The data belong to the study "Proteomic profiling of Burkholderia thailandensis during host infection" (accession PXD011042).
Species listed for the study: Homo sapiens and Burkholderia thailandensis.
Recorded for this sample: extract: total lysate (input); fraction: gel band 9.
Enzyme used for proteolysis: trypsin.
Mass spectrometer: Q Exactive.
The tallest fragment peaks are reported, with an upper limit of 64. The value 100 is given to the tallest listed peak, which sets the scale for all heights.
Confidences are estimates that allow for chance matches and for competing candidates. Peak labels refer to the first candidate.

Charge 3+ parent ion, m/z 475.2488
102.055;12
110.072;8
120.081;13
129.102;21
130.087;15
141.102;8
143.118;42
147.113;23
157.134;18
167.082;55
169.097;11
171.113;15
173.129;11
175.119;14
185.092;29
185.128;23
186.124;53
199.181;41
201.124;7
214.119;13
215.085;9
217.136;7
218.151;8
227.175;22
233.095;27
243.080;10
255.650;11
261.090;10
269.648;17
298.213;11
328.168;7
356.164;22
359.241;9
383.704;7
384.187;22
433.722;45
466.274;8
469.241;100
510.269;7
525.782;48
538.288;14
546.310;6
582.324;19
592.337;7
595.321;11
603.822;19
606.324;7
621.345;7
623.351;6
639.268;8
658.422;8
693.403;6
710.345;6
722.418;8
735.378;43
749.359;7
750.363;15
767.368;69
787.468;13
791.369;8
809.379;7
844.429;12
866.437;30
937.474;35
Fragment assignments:
m/z 102.055: a1
m/z 129.102: y1-H2O
m/z 130.087: y1-NH3
m/z 143.118: AV-CO internal
m/z 147.113: y1
m/z 157.134: LA-CO internal
m/z 171.113: AV internal
m/z 185.128: LA internal
m/z 199.181: LL-CO internal
m/z 227.175: LL internal
m/z 233.095: a2
m/z 243.080: b2-H2O
m/z 261.090: b2
m/z 298.213: LLA internal
m/z 356.164: b3-H2O
m/z 384.187: y6 2+
m/z 433.722: y7 2+
m/z 469.241: y8 2+
m/z 525.782: y9 2+
m/z 582.324: y10 2+
m/z 595.321: y4
m/z 710.345: y5
m/z 749.359: y6-H2O
m/z 767.368: y6
m/z 866.437: y7
m/z 937.474: y8
Ranking:
- EMLLAVGDRYEK, very strong, 99%
Elemental formula: C62H102N16O20S
Monoisotopic mass: 1422.7177 Da
From protein: NADH-quinone oxidoreductase subunit I (nuoI, Q2SZM7)
Protein positions: 138-149
Taxon: Burkholderia thailandensis
Observed mass: 1422.725 Da
Order taken from the database: E1-M2, R9-E11